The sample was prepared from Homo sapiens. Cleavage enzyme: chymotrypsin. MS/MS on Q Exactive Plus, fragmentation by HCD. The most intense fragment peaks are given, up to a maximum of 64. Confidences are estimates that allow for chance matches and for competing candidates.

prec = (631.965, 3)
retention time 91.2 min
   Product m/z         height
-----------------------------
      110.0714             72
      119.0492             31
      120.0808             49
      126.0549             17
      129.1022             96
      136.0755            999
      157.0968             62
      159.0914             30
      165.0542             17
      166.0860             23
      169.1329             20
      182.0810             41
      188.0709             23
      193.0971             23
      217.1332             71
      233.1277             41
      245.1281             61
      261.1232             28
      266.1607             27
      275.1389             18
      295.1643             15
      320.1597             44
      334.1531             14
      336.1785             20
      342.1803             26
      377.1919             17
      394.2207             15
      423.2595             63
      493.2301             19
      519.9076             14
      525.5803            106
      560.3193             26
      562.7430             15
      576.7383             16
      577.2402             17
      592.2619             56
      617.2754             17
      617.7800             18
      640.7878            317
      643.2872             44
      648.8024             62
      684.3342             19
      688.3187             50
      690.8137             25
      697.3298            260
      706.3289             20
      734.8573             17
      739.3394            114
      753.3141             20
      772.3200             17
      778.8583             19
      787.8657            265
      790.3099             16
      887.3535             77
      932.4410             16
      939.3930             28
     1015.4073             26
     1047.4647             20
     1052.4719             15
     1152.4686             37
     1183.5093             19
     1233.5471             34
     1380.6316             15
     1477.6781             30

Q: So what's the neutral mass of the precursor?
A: Mass (neutral) 1892.873 Da, computed as (m/z − 1.00728) × 3.

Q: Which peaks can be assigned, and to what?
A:
m/z 182.0810: y1
m/z 295.1643: y2
m/z 423.2595: y3
m/z 560.3193: y4
m/z 932.4410: y7
m/z 1047.4647: y8
m/z 1233.5471: y9
m/z 617.2754: y9^2
m/z 690.8137: y10^2
m/z 1477.6781: y11
m/z 739.3394: y11^2
m/z 787.8657: y12^2
m/z 525.5803: y12^3
m/z 157.0968: b2
m/z 320.1597: b3
m/z 336.1785: y5-NH3^2
m/z 778.8583: y12-H2O^2
m/z 129.1022: a2
m/z 217.1332: internal-PF-CO
m/z 233.1277: internal-YP-CO
m/z 245.1281: internal-PF
m/z 261.1232: internal-YP
m/z 266.1607: internal-HK
m/z 334.1531: internal-FW
m/z 342.1803: internal-PPF
m/z 394.2207: internal-QHK
m/z 643.2872: internal-PPFWD
m/z 110.0714: immonium H
m/z 120.0808: immonium F
m/z 136.0755: immonium Y
m/z 159.0914: immonium W
m/z 617.7800: y9^2 M+1

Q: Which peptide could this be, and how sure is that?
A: VGYPPFWDEDQHKLY
Est. probability: 99%